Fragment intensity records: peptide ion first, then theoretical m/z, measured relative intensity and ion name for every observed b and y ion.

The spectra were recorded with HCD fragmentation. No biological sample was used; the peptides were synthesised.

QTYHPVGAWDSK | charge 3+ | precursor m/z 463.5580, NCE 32
• 147.113,210 = y1
• 234.145,999 = y2
• 268.129,40 = y4²⁺
• 303.648,10 = y5²⁺
• 349.172,310 = y3
• 430.219,130 = y8²⁺
• 498.749,110 = y9²⁺
• 530.236,40 = b4
• 535.251,370 = y4
• 580.280,40 = y10²⁺
• 606.288,110 = y5
• 627.289,40 = b5
• 630.804,30 = y11²⁺
• 663.310,819 = y6
• 762.378,170 = y7
• 859.431,519 = y8

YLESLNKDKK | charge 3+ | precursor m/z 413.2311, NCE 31
• 147.113,500 = y1
• 275.208,863 = y2
• 277.155,272 = b2
• 373.232,136 = y6²⁺
• 390.235,182 = y3
• 416.748,545 = y7²⁺
• 481.269,999 = y8²⁺
• 518.330,182 = y4
• 537.811,954 = y9²⁺
• 632.373,318 = y5
• 745.457,182 = y6
• 832.489,590 = y7
• 961.531,136 = y8

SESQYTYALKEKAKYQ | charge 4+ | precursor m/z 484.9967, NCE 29
• 147.076,190 = y1
• 217.082,539 = b2
• 304.114,50 = b3
• 310.140,190 = y2
• 319.187,20 = y5²⁺
• 360.213,20 = y9³⁺
• 383.708,10 = y6²⁺
• 414.568,90 = y10³⁺
• 432.173,150 = b4
• 438.235,60 = y3
• 447.756,150 = y7²⁺
• 448.250,90 = y11³⁺
• 502.605,40 = y12³⁺
• 504.298,260 = y8²⁺
• 509.272,90 = y4
• 539.816,699 = y9²⁺
• 545.291,20 = y13³⁺
• 574.302,120 = y14³⁺
• 595.236,130 = b5
• 621.348,999 = y10²⁺
• 637.367,80 = y5
• 671.872,430 = y11²⁺
• 696.284,30 = b6
• 753.404,500 = y12²⁺
• 766.409,120 = y6
• 817.433,10 = y13²⁺
• 894.504,80 = y7
• 1007.588,40 = y8
• 1078.625,20 = y9

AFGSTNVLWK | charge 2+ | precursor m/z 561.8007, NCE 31
• 147.113,90 = y1
• 219.113,260 = b2
• 276.134,60 = b3
• 333.192,230 = y2
• 446.276,170 = y3
• 526.282,40 = y9²⁺
• 545.345,50 = y4
• 659.388,90 = y5
• 677.325,20 = b7
• 760.435,120 = y6
• 847.467,150 = y7
• 904.489,999 = y8
• 1051.557,30 = y9

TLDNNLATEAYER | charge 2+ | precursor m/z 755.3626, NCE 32
• 175.119,130 = y1
• 215.139,200 = b2
• 304.162,60 = y2
• 330.166,100 = b3
• 444.209,30 = b4
• 467.225,90 = y3
• 538.262,230 = y4
• 558.252,60 = b5
• 667.305,160 = y5
• 671.336,30 = b6
• 768.352,519 = y6
• 839.389,999 = y7
• 952.473,300 = y8
• 1066.516,150 = y9
• 1180.559,170 = y10
• 1295.586,370 = y11

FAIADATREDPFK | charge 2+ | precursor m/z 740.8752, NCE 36
• 147.113,360 = y1
• 219.113,879 = b2
• 294.181,360 = y2
• 332.197,170 = b3
• 391.234,809 = y3
• 403.234,30 = b4
• 482.248,20 = y8²⁺
• 488.248,40 = b9²⁺
• 506.261,70 = y4
• 518.261,20 = b5
• 575.280,40 = y10²⁺
• 631.822,90 = y11²⁺
• 635.304,10 = y5
• 667.341,90 = y12²⁺
• 791.405,40 = y6
• 846.447,60 = b8
• 892.452,100 = y7
• 963.489,320 = y8
• 975.489,80 = b9
• 1078.516,360 = y9
• 1090.516,999 = b10
• 1149.553,599 = y10
• 1187.569,40 = b11
• 1262.638,190 = y11
• 1333.675,80 = y12
• 1334.638,50 = b12

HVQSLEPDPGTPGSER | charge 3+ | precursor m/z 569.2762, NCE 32
• 175.119,60 = y1
• 237.135,170 = b2
• 273.138,340 = y5²⁺
• 323.661,30 = y6²⁺
• 347.680,10 = b6²⁺
• 365.193,90 = b3
• 391.194,30 = y3
• 400.698,430 = y8²⁺
• 448.215,140 = y4
• 452.225,160 = b4
• 506.738,70 = y10²⁺
• 545.268,999 = y5
• 565.309,220 = b5
• 581.280,10 = b11²⁺
• 646.315,100 = y6
• 694.352,699 = b6
• 703.337,220 = y7
• 800.390,699 = y8
• 906.432,310 = b8
• 915.417,40 = y9
• 1012.469,40 = y10
• 1060.506,30 = b10
• 1161.553,20 = b11

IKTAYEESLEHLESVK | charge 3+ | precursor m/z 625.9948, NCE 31
• 147.113,440 = y1
• 242.186,340 = b2
• 246.181,80 = y2
• 333.213,160 = y3
• 356.703,100 = y6²⁺
• 462.256,190 = y4
• 521.282,130 = y9²⁺
• 575.340,130 = y5
• 585.804,110 = y10²⁺
• 650.325,160 = y11²⁺
• 651.322,150 = b11²⁺
• 712.399,280 = y6
• 731.857,500 = y12²⁺
• 767.375,350 = y13²⁺
• 817.899,999 = y14²⁺
• 841.441,310 = y7
• 881.947,240 = y15²⁺
• 954.525,120 = y8
• 1041.557,260 = y9
• 1170.600,260 = y10
• 1299.643,180 = y11

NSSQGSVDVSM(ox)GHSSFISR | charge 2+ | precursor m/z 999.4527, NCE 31
• 175.119,371 = y1
• 202.082,628 = b2
• 262.151,599 = y2
• 375.235,143 = y3
• 522.303,143 = y4
• 609.336,371 = y5
• 612.296,86 = y11²⁺
• 696.367,771 = y6
• 762.859,114 = y14²⁺
• 775.322,314 = b8
• 791.370,400 = y15²⁺
• 833.426,457 = y7
• 890.448,913 = y8
• 898.915,342 = y17²⁺
• 942.431,171 = y18²⁺
• 1037.483,314 = y9
• 1124.515,999 = y10
• 1223.584,571 = y11
• 1338.611,771 = y12
• 1437.679,143 = y13
• 1581.733,171 = y15

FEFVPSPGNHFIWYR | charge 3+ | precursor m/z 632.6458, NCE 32
• 175.119,90 = y1
• 277.118,839 = b2
• 338.182,40 = y2
• 424.187,290 = b3
• 461.240,30 = y6²⁺
• 518.262,20 = y7²⁺
• 523.255,20 = b4
• 524.262,100 = y3
• 546.772,40 = y8²⁺
• 595.299,999 = y9²⁺
• 630.296,50 = b11²⁺
• 637.346,100 = y4
• 638.815,210 = y10²⁺
• 687.341,460 = y11²⁺
• 736.875,70 = y12²⁺
• 784.414,120 = y5
• 810.410,20 = y13²⁺
• 921.473,70 = y6
• 1035.516,30 = y7
• 1092.537,40 = y8
• 1189.590,130 = y9
• 1276.622,40 = y10
• 1373.675,90 = y11

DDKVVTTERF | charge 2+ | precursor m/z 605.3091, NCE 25
• 166.086,10 = y1
• 231.061,20 = b2
• 322.187,40 = y2
• 359.156,230 = b3
• 451.230,30 = y3
• 458.225,599 = b4
• 490.282,400 = y8²⁺
• 522.770,120 = b9²⁺
• 547.796,460 = y9²⁺
• 552.278,120 = y4
• 557.293,230 = b5
• 653.325,519 = y5
• 658.341,40 = b6
• 752.394,999 = y6
• 851.462,500 = y7
• 979.557,10 = y8

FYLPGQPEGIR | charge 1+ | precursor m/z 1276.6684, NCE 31
• 175.119,559 = y1
• 311.139,190 = b2
• 345.224,999 = y3
• 424.223,80 = b3
• 571.320,390 = y5
• 699.378,60 = y6
• 706.356,220 = b6
• 853.453,450 = y8
• 966.537,70 = y9
• 989.473,60 = b9
• 1102.557,110 = b10

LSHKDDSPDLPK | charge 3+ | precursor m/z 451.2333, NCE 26
• 147.113,120 = y1
• 201.123,200 = b2
• 244.166,500 = y2
• 285.168,490 = y5²⁺
• 291.156,50 = b5²⁺
• 328.684,70 = y6²⁺
• 338.182,40 = b3
• 348.669,340 = b6²⁺
• 357.250,280 = y3
• 392.185,360 = b7²⁺
• 440.712,70 = b8²⁺
• 466.277,20 = b4
• 472.277,130 = y4
• 498.225,360 = b9²⁺
• 507.759,120 = y9²⁺
• 554.767,190 = b10²⁺
• 569.329,420 = y5
• 576.288,719 = y10²⁺
• 581.304,20 = b5
• 603.293,40 = b11²⁺
• 619.804,999 = y11²⁺
• 656.361,160 = y6
• 696.331,40 = b6
• 771.388,30 = y7
• 783.363,70 = b7
• 886.415,70 = y8
• 995.443,70 = b9
• 1014.510,60 = y9
• 1108.527,20 = b10

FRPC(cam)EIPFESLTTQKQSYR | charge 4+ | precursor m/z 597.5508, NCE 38
• 175.119,170 = y1
• 304.177,180 = b2
• 338.182,40 = y2
• 341.188,20 = y5²⁺
• 345.655,100 = b5²⁺
• 402.197,40 = b6²⁺
• 425.214,120 = y3
• 450.723,20 = b7²⁺
• 455.741,30 = y7²⁺
• 506.265,80 = y8²⁺
• 528.939,50 = y13³⁺
• 553.273,200 = y4
• 561.260,150 = b4
• 562.807,60 = y9²⁺
• 606.323,110 = y10²⁺
• 670.844,120 = y11²⁺
• 681.368,210 = y5
• 690.303,999 = b5
• 744.378,170 = y12²⁺
• 792.904,130 = y13²⁺
• 803.387,250 = b6
• 809.426,160 = y6
• 910.474,260 = y7
• 1011.522,350 = y8
• 1124.606,90 = y9
• 1211.638,180 = y10
• 1340.680,110 = y11
• 1487.749,40 = y12